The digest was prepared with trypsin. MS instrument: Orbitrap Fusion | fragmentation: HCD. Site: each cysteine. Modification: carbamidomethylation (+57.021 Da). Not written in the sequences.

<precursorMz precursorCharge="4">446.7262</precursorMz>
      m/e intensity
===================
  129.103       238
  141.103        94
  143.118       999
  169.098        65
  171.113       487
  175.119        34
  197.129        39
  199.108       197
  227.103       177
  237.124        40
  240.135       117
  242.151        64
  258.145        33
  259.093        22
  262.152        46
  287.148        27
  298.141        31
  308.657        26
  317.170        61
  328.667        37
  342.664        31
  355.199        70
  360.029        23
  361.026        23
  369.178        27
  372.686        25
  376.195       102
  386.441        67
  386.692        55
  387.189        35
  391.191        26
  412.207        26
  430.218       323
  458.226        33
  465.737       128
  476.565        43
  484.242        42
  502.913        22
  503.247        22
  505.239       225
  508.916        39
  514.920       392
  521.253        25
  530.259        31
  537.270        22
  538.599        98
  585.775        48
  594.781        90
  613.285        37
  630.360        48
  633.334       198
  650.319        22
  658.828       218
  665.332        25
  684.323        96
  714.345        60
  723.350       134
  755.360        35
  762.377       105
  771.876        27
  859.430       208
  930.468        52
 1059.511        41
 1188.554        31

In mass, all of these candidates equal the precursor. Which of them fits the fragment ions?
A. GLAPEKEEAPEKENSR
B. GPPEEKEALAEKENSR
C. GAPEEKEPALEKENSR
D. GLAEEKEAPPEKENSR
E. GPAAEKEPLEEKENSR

Result: A, GLAPEKEEAPEKENSR. b and y ions that find a matching peak: 23 for A, 8 for B, 8 for C, 16 for D and 8 for E.

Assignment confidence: very high, 99%
Interpreted peaks: 141.103 int(AP-CO), 143.118 a2, 169.098 int(AP), 171.113 b2, 175.119 y1, 199.108 int(PE-CO), 227.103 int(PE), 240.135 int(EK-H2O), 242.151 b3, 258.145 int(EK), 259.093 int(EE), 262.152 y2, 287.148 y7³⁺, 298.141 int(APE), 308.657 y5-NH3²⁺, 317.170 y5²⁺, 355.199 int(PEK), 369.178 int(EKE-H2O), 372.686 y6-H2O²⁺, 376.195 y3, 386.441 y13⁴⁺, 386.692 y13⁴⁺ iso1, 387.189 int(EKE), 430.218 y7²⁺, 458.226 int(KEEA), 465.737 y8²⁺, 484.242 int(PEKE), 503.247 b10-NH3²⁺, 505.239 y4, 514.920 y13³⁺, 521.253 y9-H2O²⁺, 530.259 y9²⁺, 538.599 y14³⁺, 585.775 y10-H2O²⁺, 594.781 y10²⁺, 613.285 int(PEKEE), 633.334 y5, 650.319 y11-NH3²⁺, 658.828 y11²⁺, 684.323 int(PEKEEA), 714.345 y12-H2O²⁺, 723.350 y12²⁺, 762.377 y6, 771.876 y13²⁺, 859.430 y7, 930.468 y8, 1059.511 y9, 1188.554 y10